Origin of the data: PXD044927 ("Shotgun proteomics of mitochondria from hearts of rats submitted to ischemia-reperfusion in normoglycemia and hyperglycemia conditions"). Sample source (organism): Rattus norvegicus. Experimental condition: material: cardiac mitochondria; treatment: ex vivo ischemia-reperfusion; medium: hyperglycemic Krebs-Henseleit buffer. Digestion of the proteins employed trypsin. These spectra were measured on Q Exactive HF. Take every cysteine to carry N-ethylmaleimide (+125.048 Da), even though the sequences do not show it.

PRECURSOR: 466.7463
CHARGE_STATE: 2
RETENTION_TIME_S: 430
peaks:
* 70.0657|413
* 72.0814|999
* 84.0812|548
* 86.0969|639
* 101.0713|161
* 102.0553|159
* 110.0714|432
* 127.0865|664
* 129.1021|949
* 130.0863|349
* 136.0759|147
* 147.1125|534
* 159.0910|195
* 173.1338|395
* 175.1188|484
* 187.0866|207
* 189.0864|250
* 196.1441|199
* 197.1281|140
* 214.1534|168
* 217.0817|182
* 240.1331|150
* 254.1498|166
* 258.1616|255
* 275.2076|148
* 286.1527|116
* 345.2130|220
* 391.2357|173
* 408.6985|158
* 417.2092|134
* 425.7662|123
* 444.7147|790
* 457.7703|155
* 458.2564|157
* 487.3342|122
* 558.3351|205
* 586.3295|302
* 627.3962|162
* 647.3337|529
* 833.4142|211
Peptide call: VWDEQKK
Conf.: 95%
Mods: none
Calculated monoisotopic mass: 931.4763 Da
Error: +1.8 ppm
Intensity explained: 44%
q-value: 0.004
Observed mass: 931.478 Da
Peak identities: 147.1125 (y1); 275.2076 (y2); 647.3337 (y5); 833.4142 (y6); 417.2092 (y6²⁺); 286.1527 (b2); 129.1021 (y1-H2O); 130.0863 (y1-NH3); 408.6985 (y6-NH3²⁺); 258.1616 (a2); 72.0814 (immonium V); 84.0812 (immonium K-NH3); 101.0713 (immonium Q); 102.0553 (immonium E); 159.0910 (immonium W)